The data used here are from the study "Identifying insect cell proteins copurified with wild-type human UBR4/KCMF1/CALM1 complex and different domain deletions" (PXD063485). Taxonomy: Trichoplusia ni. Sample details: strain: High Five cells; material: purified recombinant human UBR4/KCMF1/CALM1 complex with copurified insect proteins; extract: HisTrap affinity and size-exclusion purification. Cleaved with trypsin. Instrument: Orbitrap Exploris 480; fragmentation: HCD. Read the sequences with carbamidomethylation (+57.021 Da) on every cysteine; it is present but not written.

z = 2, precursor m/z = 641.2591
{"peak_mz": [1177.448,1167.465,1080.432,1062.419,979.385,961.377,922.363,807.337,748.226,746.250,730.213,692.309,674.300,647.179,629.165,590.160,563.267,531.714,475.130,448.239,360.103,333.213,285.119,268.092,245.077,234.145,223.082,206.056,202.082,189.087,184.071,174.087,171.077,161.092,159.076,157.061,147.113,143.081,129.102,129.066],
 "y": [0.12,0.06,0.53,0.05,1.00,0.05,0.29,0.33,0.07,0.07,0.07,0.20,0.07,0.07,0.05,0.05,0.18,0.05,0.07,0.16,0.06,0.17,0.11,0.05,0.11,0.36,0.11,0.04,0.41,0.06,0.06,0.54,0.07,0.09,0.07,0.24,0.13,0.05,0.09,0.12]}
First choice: NSTGDDEDDVSK (prob. 99%)
Modified residues: none
Formula: C48H76N14O27
Mass error: +2.5 ppm
Bond coverage: 11 of 11
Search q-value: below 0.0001
Taxon: Trichoplusia ni
Measured neutral mass: 1280.504 Da
Fragment annotation: 147.113 y1 +K, 234.145 y2 +S, 333.213 y3 +V, 448.239 y4 +D, 563.267 y5 +D, 692.309 y6 +E, 807.337 y7 +D, 922.363 y8 +D, 979.385 y9 +G, 1080.432 y10 +T, 1167.465 y11 +S, 202.082 b2 +NS, 129.102 y1-18, 674.300 y6-18, 961.377 y9-18, 1062.419 y10-18, 531.714 y10-18^2, 184.071 b2-18, 285.119 b3-18, 174.087 a2, 159.076 TG internal, 161.092 ST-28 internal, 171.077 ST-18 internal, 189.087 ST internal, 245.077 DE internal, 360.103 DDE internal, 475.130 DDED internal